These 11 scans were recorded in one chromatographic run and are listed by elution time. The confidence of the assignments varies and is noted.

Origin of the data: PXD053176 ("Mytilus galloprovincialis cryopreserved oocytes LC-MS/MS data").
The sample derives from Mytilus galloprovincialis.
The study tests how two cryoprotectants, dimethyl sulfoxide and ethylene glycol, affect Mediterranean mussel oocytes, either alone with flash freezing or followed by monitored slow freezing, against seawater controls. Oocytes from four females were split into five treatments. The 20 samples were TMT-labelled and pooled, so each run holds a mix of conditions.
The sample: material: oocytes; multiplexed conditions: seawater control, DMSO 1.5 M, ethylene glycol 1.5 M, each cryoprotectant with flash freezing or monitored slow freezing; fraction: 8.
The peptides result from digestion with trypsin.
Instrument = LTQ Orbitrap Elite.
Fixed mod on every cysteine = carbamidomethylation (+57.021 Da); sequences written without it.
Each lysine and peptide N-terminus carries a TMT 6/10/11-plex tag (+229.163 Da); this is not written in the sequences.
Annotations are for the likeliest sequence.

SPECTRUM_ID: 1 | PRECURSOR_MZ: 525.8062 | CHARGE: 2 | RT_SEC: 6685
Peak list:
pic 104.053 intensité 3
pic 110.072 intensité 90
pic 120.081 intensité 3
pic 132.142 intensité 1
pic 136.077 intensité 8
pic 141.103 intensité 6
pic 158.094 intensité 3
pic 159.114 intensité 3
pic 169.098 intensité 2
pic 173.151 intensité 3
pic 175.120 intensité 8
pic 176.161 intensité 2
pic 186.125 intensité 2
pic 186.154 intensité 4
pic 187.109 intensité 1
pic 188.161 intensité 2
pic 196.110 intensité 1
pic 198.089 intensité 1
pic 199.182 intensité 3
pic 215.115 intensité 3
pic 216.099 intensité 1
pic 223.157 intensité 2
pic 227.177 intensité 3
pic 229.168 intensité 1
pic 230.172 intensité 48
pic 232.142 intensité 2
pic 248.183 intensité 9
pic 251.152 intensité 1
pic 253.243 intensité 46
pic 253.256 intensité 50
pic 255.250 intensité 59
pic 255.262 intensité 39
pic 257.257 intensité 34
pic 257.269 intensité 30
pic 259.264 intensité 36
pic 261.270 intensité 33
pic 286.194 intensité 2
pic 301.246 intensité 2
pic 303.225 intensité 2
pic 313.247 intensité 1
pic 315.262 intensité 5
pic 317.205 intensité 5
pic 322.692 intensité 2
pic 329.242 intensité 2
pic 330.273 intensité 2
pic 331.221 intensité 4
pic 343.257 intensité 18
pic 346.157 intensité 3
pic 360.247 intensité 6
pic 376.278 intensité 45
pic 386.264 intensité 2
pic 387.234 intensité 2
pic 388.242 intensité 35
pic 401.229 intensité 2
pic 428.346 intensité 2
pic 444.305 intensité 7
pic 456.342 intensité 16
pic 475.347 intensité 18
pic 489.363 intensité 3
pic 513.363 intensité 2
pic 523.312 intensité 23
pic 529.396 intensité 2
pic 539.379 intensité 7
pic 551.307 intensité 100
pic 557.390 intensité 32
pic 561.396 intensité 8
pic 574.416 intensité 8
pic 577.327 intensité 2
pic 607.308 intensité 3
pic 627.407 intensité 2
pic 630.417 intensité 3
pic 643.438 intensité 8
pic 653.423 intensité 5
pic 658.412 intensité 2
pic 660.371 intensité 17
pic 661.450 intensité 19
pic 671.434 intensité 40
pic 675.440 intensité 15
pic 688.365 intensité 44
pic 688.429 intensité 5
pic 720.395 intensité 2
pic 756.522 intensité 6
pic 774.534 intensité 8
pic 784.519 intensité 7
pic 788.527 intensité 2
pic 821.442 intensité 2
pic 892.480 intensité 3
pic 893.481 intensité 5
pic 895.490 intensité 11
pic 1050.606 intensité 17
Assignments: 175.120 y1 | 232.142 y2 | 607.308 y5 | 720.395 y6 | 331.221 b1 | 444.305 b2 | 557.390 b3 | 688.429 b4 | 158.094 y1-NH3 | 215.115 y2-NH3 | 346.157 y3-NH3 | 539.379 b3-H2O | 303.225 a1 | 529.396 a3 | 1050.606 p | 104.053 immonium M | 230.172 whole tag
Assignment: TILMMGR
Match probability: 0.80
Runners-up: nothing close
Neutral mass: 1049.598 Da
Likely also present: SAYHLLSVVK (3+, m/z 525.66): 376.278 y1 | 388.242 b2 | 475.347 y2 | 551.307 b3 | 574.416 y3 | 661.450 y4 | 688.365 b4 | 774.534 y5

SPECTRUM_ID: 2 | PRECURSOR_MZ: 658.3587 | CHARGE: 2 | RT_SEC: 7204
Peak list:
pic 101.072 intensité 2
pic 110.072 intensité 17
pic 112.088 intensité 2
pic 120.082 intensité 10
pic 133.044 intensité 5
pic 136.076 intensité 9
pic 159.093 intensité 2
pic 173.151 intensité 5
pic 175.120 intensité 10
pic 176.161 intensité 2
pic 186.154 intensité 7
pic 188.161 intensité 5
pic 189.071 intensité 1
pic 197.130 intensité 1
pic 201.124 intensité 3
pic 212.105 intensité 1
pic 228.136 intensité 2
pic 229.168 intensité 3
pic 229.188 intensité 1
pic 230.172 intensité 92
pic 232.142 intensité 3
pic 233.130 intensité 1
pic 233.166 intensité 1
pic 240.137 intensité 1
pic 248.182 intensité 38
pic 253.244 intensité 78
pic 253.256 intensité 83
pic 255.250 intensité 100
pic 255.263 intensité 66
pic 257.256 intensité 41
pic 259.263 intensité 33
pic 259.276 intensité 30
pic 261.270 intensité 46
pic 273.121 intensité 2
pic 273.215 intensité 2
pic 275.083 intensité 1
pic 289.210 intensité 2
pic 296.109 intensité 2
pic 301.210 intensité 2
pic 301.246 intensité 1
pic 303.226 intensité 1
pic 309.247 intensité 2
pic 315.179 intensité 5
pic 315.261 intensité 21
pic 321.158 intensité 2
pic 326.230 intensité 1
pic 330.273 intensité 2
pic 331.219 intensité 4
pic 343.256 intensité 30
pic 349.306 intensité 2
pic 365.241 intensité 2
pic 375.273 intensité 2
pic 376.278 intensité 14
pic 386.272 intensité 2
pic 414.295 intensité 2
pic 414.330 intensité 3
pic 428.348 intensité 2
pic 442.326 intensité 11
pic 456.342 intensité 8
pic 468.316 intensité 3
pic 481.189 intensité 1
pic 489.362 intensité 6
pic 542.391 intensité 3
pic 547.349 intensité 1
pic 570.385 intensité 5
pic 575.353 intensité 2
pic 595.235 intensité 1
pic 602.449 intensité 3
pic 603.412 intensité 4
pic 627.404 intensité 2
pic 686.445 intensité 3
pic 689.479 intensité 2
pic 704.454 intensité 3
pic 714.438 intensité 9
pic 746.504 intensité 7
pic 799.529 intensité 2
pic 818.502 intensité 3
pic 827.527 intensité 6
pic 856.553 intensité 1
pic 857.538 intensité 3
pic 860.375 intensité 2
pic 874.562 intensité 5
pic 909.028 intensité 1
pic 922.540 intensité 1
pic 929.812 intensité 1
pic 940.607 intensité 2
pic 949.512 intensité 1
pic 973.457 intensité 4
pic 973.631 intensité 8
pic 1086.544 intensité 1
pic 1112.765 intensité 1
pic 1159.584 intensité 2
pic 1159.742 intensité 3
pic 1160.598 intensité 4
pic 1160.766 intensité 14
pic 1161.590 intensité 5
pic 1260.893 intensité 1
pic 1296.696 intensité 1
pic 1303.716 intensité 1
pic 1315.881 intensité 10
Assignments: 175.120 y1 | 860.375 y6 | 973.457 y7 | 343.256 b1 | 456.342 b2 | 603.412 b3 | 704.454 b4 | 818.502 b5 | 321.158 y2-NH3 | 481.189 y3-NH3 | 595.235 y4-NH3 | 686.445 b4-H2O | 315.261 a1 | 428.348 a2 | 112.088 immonium R-NH3 | 120.082 immonium F | 133.044 immonium C(cam) | 136.076 immonium Y | 230.172 whole tag
Assignment: LIFTNCYR
Match probability: 0.85
Runners-up: nothing close
Mods: only the fixed ones | Error: +5.4 ppm | Protein's organism: Mytilus galloprovincialis | Neutral mass: 1314.703 Da

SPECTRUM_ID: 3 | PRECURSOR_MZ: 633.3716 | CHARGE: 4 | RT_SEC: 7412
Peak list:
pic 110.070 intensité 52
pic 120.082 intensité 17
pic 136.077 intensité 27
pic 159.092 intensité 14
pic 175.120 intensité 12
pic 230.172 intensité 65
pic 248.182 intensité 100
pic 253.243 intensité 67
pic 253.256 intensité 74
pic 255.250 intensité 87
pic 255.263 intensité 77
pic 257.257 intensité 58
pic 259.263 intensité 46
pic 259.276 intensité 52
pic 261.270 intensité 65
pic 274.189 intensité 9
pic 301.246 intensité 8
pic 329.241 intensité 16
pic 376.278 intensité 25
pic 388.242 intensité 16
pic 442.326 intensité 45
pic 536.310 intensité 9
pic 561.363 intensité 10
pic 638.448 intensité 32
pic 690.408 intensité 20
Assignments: nothing assigned
Assignment: not identified
Neutral mass: 2529.457 Da

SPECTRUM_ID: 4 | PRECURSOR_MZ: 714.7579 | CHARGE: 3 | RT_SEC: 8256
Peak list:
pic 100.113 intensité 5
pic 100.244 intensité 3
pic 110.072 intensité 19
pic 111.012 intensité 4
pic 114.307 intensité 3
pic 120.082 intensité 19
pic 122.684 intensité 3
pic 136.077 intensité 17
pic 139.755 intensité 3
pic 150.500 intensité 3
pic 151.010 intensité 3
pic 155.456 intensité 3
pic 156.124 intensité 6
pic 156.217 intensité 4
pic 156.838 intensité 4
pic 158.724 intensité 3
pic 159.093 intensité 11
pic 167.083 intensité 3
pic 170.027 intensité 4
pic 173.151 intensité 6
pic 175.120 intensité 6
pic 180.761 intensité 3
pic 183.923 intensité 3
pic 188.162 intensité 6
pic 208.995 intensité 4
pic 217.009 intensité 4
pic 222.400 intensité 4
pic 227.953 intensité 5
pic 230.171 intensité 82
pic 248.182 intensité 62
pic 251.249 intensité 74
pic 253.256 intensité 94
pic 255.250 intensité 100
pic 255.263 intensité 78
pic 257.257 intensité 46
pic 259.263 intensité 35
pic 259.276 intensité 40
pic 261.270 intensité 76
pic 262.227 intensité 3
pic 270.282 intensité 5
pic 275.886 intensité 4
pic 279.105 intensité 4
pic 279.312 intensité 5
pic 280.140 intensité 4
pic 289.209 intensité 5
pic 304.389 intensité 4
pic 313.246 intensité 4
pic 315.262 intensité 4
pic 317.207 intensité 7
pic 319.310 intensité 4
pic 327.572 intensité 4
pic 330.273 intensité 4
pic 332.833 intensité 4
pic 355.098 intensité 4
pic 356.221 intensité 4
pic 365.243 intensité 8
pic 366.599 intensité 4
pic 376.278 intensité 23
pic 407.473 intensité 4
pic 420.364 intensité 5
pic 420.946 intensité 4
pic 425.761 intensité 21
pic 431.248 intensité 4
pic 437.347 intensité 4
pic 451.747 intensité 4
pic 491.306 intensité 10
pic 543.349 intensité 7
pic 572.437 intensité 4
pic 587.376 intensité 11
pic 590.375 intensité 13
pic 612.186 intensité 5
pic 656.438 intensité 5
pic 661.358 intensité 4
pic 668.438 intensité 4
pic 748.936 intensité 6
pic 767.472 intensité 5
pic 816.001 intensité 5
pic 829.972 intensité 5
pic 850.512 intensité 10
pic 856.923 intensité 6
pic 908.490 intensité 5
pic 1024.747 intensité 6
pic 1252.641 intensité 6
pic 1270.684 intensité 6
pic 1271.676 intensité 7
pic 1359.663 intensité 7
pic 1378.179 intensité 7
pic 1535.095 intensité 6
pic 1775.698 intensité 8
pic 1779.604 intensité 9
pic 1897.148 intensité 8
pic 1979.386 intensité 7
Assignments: nothing assigned
Assignment: no peptide assigned
Neutral mass: 2141.252 Da

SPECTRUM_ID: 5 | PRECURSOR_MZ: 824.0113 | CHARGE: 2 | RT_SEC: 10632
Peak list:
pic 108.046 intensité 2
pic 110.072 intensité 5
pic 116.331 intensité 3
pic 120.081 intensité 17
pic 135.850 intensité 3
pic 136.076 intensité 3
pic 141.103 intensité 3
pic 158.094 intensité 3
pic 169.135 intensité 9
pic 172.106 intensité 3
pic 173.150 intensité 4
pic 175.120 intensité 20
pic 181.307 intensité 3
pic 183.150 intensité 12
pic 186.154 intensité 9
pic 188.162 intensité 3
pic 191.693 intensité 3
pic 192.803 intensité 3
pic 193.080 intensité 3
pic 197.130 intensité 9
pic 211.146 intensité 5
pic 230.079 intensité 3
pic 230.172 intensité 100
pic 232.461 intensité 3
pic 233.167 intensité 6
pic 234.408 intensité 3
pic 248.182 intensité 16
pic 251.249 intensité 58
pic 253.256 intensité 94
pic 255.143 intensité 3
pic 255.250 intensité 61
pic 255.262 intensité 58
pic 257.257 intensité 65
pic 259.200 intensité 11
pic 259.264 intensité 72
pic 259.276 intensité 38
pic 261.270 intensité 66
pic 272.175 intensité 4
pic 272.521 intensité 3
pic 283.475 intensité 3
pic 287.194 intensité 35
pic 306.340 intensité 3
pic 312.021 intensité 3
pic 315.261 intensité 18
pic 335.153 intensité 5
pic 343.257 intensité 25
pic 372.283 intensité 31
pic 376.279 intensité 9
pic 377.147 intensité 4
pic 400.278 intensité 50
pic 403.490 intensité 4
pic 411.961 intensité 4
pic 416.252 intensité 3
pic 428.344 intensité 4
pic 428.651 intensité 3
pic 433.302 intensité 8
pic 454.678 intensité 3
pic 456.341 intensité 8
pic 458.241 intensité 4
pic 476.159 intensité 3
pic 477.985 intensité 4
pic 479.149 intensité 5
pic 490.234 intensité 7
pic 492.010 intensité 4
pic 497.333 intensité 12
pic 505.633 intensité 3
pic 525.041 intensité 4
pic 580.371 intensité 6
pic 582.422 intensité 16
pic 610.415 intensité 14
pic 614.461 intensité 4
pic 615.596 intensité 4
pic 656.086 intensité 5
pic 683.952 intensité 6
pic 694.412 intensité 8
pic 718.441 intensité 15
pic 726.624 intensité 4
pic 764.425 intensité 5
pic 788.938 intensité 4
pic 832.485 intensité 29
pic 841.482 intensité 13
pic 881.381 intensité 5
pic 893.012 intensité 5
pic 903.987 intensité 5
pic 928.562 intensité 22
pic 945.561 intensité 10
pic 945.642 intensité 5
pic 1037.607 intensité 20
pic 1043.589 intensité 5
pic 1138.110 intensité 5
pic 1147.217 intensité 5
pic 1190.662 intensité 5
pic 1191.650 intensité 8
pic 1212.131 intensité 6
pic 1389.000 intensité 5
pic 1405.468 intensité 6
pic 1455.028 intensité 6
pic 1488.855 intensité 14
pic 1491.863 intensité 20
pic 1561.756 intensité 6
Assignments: 376.279 y1 | 433.302 y2 | 580.371 y3 | 694.412 y4 | 841.482 y5 | 1037.607 y7 | 287.194 b1 | 400.278 b2 | 497.333 b3 | 610.415 b4 | 259.200 a1 | 372.283 a2 | 582.422 a4 | 120.081 immonium F | 230.172 whole tag
Assignment: GLPIPVFNFGK
Match probability: 0.98
Runners-up: nothing close
Mods: only the fixed ones | Error: +7.2 ppm | Protein's organism: Mytilus galloprovincialis | Neutral mass: 1646.008 Da

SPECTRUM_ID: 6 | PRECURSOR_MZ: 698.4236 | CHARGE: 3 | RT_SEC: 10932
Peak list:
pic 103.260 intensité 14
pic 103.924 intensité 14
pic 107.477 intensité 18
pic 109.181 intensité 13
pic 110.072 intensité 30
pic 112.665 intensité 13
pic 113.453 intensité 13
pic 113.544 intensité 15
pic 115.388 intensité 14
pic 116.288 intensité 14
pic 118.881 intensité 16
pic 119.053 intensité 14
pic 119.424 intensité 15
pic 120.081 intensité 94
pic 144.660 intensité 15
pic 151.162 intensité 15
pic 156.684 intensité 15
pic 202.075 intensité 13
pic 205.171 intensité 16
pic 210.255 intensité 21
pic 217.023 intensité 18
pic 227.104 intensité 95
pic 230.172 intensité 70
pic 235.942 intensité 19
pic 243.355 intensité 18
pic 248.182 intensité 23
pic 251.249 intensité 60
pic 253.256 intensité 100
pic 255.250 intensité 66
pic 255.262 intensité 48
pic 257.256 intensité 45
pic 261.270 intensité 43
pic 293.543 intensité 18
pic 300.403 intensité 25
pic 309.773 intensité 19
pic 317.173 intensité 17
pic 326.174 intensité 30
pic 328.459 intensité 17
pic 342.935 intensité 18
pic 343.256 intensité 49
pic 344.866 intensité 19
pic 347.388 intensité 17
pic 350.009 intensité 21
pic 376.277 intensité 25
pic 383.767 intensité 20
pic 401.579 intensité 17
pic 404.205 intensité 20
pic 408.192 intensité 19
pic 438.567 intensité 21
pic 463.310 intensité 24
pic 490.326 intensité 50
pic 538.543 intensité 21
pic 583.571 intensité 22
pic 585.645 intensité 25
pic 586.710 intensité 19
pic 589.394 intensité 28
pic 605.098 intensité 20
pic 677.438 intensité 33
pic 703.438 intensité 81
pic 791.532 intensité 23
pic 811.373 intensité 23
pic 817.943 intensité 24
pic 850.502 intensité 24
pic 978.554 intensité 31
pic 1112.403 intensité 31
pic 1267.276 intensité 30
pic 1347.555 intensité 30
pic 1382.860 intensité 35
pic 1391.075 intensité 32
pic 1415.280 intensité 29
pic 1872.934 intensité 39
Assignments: 376.277 y1 | 463.310 y2 | 677.438 y4 | 343.256 b1 | 490.326 b2 | 589.394 b3 | 703.438 b4 | 850.502 b5 | 326.174 int. PEV | 120.081 immonium F | 230.172 whole tag
Assignment: LFVNFQPEVITLSK
Match probability: 0.95
Runners-up: nothing close
Mods: only the fixed ones | Error: +7.2 ppm | Protein's organism: Mytilus galloprovincialis | Neutral mass: 2092.249 Da

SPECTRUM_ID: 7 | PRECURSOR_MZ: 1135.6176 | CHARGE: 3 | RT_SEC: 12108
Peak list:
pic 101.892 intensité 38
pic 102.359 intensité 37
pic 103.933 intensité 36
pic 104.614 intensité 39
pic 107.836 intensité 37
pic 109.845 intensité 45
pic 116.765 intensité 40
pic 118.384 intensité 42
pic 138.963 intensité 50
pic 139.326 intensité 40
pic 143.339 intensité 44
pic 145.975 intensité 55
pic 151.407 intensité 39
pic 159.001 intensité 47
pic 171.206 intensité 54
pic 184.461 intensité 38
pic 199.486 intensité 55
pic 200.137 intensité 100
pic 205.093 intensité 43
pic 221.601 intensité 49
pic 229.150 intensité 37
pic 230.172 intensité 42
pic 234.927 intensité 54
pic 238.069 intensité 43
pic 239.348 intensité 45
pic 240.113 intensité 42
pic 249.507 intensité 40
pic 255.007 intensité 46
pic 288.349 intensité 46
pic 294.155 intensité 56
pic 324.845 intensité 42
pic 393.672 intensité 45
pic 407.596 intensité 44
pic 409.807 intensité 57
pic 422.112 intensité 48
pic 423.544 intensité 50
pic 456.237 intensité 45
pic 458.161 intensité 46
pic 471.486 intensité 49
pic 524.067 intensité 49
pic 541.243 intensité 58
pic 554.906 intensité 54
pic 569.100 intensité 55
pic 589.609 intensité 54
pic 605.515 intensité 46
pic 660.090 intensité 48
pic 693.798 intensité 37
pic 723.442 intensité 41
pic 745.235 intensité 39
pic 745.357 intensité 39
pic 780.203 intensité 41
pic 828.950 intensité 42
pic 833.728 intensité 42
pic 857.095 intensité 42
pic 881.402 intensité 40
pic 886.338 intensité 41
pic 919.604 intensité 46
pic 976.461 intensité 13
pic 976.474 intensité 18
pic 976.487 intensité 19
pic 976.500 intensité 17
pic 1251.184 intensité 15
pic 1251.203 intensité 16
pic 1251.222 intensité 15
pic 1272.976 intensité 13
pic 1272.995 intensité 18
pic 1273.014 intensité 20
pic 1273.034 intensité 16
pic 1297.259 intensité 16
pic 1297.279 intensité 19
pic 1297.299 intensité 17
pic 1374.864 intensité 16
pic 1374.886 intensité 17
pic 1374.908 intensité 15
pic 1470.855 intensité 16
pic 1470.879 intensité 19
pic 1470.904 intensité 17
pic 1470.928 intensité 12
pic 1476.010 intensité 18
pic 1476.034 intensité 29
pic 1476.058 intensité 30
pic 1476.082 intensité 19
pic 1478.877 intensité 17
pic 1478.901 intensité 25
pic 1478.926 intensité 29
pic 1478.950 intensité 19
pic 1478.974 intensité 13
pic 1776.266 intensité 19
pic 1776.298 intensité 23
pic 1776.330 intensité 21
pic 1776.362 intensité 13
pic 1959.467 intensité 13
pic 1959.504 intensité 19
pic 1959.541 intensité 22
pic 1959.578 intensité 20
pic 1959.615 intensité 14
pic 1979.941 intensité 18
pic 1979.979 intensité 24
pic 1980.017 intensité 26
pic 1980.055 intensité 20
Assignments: nothing assigned
Assignment: unidentified
Neutral mass: 3403.831 Da

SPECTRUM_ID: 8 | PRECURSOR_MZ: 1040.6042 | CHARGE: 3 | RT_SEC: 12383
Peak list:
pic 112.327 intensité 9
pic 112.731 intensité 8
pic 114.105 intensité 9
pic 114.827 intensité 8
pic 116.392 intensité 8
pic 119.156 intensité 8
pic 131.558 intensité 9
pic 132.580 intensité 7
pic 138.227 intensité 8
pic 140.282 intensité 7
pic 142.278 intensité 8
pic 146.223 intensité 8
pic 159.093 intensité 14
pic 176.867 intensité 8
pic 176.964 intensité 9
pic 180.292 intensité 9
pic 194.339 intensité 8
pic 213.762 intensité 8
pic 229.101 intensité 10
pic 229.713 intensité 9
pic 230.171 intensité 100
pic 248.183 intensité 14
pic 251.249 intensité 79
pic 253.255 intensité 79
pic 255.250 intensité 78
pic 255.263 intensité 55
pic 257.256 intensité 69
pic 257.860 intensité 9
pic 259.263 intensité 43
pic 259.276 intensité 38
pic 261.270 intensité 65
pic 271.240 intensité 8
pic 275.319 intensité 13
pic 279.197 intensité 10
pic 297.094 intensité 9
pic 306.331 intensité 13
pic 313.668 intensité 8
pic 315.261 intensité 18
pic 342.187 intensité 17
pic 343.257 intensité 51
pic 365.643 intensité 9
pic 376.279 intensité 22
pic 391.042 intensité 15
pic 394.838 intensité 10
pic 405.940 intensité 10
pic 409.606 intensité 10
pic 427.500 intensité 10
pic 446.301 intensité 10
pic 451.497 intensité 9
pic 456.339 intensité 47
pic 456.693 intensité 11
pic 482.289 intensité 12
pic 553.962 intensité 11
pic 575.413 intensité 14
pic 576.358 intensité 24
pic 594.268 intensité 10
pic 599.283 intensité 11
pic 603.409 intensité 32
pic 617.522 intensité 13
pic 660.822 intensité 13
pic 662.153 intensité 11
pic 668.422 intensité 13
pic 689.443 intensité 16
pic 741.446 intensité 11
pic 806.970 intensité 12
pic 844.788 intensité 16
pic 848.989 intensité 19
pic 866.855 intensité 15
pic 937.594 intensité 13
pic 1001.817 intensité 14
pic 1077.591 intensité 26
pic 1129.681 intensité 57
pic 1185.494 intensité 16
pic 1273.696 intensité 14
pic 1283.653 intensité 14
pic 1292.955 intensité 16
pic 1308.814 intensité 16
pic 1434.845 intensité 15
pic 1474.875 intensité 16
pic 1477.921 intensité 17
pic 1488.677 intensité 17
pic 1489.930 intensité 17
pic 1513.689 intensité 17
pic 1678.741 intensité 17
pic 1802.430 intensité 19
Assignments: 376.279 y1 | 576.358 y3 | 689.443 y4 | 1129.681 y8 | 343.257 b1 | 456.339 b2 | 603.409 b3 | 1077.591 b8 | 315.261 a1 | 575.413 a3 | 159.093 immonium W | 230.171 whole tag
Assignment: LLFWGSGSIPCWKPMLVLAEK
Match probability: 0.85
Runners-up: nothing close
Mods: only the fixed ones | Error: +7.2 ppm | Protein's organism: Mytilus galloprovincialis | Neutral mass: 3118.791 Da

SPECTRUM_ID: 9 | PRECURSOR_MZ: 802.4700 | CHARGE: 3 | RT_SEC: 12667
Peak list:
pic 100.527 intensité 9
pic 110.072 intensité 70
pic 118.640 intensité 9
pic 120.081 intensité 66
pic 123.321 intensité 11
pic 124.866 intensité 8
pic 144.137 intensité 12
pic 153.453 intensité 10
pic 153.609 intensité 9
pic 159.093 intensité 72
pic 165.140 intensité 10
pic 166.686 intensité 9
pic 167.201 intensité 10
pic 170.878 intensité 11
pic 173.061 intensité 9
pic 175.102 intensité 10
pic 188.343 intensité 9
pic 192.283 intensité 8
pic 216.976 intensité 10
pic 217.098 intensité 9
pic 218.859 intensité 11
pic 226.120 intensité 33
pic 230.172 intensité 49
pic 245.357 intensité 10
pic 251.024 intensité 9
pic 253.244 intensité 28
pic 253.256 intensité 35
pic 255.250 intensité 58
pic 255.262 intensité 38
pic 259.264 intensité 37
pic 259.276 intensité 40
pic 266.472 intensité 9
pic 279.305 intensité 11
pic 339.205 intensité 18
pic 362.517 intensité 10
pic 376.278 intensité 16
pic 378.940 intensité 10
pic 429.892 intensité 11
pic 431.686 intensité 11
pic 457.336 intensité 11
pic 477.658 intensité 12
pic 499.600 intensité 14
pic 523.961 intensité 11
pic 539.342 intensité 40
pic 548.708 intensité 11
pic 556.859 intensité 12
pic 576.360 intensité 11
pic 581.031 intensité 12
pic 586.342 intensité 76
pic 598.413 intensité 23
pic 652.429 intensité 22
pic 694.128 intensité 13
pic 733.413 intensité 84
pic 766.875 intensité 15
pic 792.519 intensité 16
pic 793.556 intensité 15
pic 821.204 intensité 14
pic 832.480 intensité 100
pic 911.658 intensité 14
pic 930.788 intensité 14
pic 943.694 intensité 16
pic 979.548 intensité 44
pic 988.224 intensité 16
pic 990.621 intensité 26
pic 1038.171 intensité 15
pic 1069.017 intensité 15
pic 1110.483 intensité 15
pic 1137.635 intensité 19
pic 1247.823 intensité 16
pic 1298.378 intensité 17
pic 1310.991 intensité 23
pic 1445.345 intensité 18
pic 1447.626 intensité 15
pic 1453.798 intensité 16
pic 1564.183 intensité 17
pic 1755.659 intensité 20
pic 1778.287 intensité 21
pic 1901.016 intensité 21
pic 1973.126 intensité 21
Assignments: 376.278 y1 | 539.342 y2 | 652.429 y3 | 990.621 y6 | 586.342 b4 | 733.413 b5 | 832.480 b6 | 979.548 b7 | 339.205 int. LPQ | 110.072 immonium H | 120.081 immonium F | 159.093 immonium W | 230.172 whole tag
Assignment: GALDFVFWHLPQLLYK
Match probability: 0.95
Runners-up: nothing close
Mods: only the fixed ones | Error: +7.0 ppm | Protein's organism: Mytilus galloprovincialis | Neutral mass: 2404.388 Da

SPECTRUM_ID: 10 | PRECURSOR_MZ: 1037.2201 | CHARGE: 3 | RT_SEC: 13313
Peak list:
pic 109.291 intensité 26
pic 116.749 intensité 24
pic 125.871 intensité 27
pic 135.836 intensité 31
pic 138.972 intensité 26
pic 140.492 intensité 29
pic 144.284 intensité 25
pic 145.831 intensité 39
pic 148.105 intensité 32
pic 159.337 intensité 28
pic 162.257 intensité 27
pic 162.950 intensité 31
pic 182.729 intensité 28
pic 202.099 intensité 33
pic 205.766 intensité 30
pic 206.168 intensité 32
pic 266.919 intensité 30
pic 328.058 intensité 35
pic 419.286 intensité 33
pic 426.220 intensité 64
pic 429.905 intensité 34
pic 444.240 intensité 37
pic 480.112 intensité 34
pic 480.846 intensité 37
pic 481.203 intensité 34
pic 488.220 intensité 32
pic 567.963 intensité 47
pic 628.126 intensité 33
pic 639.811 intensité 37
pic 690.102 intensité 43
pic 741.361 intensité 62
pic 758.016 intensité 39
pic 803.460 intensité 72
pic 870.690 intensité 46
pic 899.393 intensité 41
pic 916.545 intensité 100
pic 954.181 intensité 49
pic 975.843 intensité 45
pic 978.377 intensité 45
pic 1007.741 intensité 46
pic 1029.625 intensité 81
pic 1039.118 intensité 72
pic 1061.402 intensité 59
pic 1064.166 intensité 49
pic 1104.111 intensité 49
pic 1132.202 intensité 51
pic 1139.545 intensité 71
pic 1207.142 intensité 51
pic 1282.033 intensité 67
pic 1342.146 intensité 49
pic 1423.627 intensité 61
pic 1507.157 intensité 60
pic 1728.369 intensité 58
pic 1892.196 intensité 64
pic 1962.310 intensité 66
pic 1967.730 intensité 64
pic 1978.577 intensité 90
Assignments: 426.220 y4 | 741.361 y7 | 803.460 b7 | 916.545 b8 | 1029.625 b9
Assignment: FAGAGLGLLAAAGGLFGIANSFYTVDGGHR
Match probability: 0.60
Runners-up: nothing close
Neutral mass: 3108.638 Da

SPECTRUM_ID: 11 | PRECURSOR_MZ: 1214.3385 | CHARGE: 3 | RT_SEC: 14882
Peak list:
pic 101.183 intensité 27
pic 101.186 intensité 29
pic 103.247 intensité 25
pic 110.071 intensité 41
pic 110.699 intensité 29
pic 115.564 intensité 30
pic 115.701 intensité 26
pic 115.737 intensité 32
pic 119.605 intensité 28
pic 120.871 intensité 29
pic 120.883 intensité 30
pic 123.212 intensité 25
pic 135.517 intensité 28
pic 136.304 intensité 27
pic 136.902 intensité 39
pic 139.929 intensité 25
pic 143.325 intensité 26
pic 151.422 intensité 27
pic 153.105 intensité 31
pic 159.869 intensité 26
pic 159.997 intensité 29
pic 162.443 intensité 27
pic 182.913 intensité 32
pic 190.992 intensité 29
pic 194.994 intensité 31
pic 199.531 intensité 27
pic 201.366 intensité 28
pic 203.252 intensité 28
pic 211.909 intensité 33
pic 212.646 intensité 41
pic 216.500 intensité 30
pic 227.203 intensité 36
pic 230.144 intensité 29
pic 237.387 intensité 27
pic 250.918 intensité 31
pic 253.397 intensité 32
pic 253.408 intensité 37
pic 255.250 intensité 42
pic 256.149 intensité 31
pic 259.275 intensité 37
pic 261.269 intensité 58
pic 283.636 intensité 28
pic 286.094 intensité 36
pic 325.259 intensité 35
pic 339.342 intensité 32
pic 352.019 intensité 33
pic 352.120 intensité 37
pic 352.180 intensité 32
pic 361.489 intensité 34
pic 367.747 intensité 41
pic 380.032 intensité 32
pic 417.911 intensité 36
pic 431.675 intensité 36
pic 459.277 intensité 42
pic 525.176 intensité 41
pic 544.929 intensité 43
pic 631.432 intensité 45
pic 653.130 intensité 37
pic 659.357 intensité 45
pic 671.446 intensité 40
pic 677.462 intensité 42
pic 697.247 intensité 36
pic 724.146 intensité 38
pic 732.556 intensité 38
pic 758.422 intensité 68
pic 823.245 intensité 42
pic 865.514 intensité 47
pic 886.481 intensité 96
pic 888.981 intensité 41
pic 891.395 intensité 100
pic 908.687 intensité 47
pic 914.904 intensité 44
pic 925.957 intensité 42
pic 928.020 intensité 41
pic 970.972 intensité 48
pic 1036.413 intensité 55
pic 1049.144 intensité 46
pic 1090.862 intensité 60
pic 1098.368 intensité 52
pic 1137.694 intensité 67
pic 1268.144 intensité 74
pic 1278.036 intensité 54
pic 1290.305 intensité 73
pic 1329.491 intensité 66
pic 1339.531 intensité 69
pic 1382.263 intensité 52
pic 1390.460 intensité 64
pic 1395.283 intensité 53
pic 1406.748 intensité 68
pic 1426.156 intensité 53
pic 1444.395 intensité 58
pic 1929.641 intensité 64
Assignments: 631.432 y4 | 459.277 b3 | 659.357 b5 | 758.422 b6 | 886.481 b7 | 110.071 immonium H
Assignment: SAAEAVQILMSHALGDAGSPYLIGLISDALAK
Match probability: 0.50
Runners-up: nothing close
Neutral mass: 3639.994 Da